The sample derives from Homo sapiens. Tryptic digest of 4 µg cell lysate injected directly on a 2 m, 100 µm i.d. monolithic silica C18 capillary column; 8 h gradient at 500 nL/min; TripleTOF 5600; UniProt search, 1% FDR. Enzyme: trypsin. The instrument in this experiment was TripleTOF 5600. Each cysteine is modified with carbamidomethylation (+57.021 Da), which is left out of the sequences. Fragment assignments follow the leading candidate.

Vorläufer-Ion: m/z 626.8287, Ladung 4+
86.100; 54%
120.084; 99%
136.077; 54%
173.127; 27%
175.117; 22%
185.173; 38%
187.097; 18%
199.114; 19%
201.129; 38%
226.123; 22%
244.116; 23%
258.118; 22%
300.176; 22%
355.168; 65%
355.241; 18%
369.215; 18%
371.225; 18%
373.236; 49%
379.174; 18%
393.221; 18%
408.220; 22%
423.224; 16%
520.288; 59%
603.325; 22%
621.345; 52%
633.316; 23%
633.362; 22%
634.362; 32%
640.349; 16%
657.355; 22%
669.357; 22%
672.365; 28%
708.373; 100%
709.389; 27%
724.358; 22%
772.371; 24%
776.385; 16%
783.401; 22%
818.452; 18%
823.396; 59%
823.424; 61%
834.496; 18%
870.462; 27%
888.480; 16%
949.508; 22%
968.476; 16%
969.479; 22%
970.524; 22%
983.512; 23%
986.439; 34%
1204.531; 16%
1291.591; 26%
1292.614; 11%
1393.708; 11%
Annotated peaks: 175.117 = y1, 520.288 = y4, 621.345 = y5, 708.373 = y6, 823.396 = y7, 986.439 = y8, 1291.591 = y11, 633.362 = b6, 603.325 = y5-H2O, 120.084 = imm(F), 136.077 = imm(Y)
Suggested sequence: LVSIGYPQELLSFAYDSTFPTR, probability 0.90
PTMs: none
Calculated monoisotopic mass: 2503.2635 Da
Precursor error: +8.9 ppm
Organism: Homo sapiens
Order not fixed by the main ion series: L1-Y6, P7-L11, S12-A14, F19-T21